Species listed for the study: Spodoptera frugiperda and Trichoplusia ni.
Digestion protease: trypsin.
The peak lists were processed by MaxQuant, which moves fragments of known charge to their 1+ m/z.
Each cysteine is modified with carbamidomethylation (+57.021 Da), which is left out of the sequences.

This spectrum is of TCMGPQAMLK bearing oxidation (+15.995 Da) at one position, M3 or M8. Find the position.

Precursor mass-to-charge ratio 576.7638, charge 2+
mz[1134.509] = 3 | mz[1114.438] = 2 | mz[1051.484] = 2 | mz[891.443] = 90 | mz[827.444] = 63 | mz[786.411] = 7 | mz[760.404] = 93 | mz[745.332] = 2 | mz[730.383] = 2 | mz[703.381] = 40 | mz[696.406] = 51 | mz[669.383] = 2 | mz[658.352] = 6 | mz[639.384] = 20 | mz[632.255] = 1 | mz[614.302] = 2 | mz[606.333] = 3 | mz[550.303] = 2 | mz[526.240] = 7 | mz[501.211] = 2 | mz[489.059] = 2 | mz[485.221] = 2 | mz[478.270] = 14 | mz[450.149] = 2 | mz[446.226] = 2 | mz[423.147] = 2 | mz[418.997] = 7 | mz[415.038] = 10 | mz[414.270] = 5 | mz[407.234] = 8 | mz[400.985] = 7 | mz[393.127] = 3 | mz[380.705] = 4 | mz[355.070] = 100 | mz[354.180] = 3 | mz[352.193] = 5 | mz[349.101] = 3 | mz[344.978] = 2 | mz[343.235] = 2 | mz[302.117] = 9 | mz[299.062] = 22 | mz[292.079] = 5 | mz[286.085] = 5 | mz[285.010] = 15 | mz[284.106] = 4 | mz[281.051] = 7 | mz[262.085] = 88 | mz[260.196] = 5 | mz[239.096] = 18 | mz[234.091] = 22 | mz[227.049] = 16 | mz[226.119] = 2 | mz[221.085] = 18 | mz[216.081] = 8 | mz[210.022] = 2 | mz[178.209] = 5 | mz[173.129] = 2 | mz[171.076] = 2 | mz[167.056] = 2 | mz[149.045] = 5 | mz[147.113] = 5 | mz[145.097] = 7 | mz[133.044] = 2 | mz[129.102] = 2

Modified at M8: TCMGPQAM(+15.99)LK. A fit to y4 at 478.270, y6 at 703.381 and y7 at 760.404 is obtained with M8 and not with M3.

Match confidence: 99%
Identified fragments:
mz,ion
129.102,y1-H2O
133.044,immonium C(cam)
147.113,y1
226.119,internal PQ
234.091,a2
260.196,y2
262.085,b2
292.079,internal CM
343.235,y3-CH4SO
349.101,internal CMG
352.193,y6^2
354.180,internal GPQA
380.705,y7^2
393.127,b3
407.234,y3
414.270,y4-CH4SO
446.226,y8^2
450.149,b4
478.270,y4
526.240,y9^2
606.333,y5
639.384,y6-CH4SO
696.406,y7-CH4SO
703.381,y6
760.404,y7
827.444,y8-CH4SO
891.443,y8
1051.484,y9